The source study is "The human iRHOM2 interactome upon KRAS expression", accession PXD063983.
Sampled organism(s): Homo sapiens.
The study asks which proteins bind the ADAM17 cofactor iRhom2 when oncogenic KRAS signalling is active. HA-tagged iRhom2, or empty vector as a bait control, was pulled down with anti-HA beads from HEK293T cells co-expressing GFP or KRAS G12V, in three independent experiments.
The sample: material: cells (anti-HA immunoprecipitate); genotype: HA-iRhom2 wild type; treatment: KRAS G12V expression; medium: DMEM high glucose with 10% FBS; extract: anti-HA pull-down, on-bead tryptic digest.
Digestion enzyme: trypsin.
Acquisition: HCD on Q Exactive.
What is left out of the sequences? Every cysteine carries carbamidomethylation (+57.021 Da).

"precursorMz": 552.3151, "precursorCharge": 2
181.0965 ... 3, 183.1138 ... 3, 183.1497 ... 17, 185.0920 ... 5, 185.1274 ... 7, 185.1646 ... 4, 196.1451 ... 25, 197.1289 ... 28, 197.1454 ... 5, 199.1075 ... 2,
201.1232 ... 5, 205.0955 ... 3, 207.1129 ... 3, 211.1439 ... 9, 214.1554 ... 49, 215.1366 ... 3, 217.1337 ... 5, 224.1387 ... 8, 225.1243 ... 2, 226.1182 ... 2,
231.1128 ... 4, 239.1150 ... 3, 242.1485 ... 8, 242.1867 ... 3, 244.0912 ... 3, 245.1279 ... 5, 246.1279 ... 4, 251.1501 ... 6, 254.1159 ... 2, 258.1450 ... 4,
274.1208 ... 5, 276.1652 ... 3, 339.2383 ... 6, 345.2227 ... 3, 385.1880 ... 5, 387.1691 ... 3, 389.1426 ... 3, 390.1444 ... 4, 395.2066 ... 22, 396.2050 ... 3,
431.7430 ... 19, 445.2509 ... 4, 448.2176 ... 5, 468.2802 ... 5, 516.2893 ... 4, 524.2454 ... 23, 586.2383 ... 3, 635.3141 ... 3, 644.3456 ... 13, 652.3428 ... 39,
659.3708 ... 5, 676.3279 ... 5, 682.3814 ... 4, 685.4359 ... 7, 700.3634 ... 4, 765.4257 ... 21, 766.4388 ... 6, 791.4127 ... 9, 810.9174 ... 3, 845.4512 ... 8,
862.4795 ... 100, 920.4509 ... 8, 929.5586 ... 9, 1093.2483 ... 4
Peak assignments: 183.1497 IP-CO internal | 211.1439 IP internal | 214.1554 a2 | 224.1387 b2-H2O | 225.1243 b2-NH3 | 242.1485 b2 | 242.1867 LK internal | 254.1159 y4-NH3++ | 258.1450 KE internal | 339.2383 PLK internal | 395.2066 y3 | 431.7430 y7++ | 468.2802 PLKE internal | 524.2454 y4 | 635.3141 y5-NH3 | 652.3428 y5 | 765.4257 y6 | 845.4512 y7-NH3 | 862.4795 y7
Assignment: QIPLKEYGR, very high
Modifications: none
Formula: C50H82N14O14
Theoretical neutral mass: 1102.6135 Da
Precursor mass error: +1.9 ppm
Explained intensity: 58%
Organism: Homo sapiens
Precursor neutral mass: 1102.616 Da
Termini: one end was not made by the enzyme